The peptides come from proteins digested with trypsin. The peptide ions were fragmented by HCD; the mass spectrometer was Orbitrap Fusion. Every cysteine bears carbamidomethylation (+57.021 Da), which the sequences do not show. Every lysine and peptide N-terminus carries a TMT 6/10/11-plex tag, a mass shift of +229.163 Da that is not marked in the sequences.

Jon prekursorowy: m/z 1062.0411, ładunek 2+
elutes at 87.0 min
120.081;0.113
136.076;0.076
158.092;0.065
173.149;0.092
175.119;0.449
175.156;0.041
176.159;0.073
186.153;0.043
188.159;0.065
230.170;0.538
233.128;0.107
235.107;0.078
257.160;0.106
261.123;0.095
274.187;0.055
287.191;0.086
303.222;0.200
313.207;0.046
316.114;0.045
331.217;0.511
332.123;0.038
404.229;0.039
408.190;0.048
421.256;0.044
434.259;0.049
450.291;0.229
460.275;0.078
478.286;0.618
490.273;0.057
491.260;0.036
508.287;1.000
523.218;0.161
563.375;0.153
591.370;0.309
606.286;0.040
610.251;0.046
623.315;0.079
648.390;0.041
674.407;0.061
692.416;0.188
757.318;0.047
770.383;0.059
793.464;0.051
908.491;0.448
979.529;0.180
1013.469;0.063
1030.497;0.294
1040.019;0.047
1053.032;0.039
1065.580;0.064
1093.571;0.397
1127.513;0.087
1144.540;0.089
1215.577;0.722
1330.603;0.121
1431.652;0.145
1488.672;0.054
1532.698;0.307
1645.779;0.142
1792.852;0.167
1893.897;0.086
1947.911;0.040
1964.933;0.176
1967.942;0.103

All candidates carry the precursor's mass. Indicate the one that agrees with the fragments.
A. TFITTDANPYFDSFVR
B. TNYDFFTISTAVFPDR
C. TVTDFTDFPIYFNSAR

(A)

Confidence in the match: high, 99%
Peaks accounted for:
- 508.287: y4
- 1215.577: y10
- 478.286: b2
- 230.170: cleaved tag
- 331.217: b1
- 175.119: y1
- 908.491: b6
- 1093.571: b8
- 591.370: b3
- 1532.698: y13
- 1030.497: y8
- 450.291: a2
- 303.222: a1
- 692.416: b4
- 979.529: b7
- 1792.852: y15
- 523.218: internal PYFD
- 563.375: a3
- 1431.652: y12
- 1645.779: y14
- 1330.603: y11
- 120.081: F immonium
- 233.128: internal PY-CO
- 257.160: y2-NH3
- 261.123: internal PY
- 1144.540: y9
- 1127.513: y9-NH3
- 623.315: y5
- 235.107: internal SF
- 460.275: b2-H2O
- 136.076: Y immonium
- 158.092: y1-NH3
- 1065.580: a8
- 1013.469: y8-NH3
- 674.407: b4-H2O
- 770.383: y6
- 490.273: y4-H2O
- 274.187: y2
- 793.464: b5
- 408.190: internal PYF
- 757.318: internal PYFDSF
- 610.251: internal PYFDS
- 421.256: y3
- 606.286: y5-NH3
- 1053.032: precursor-H2O 2+
- 404.229: y3-NH3
- 491.260: y4-NH3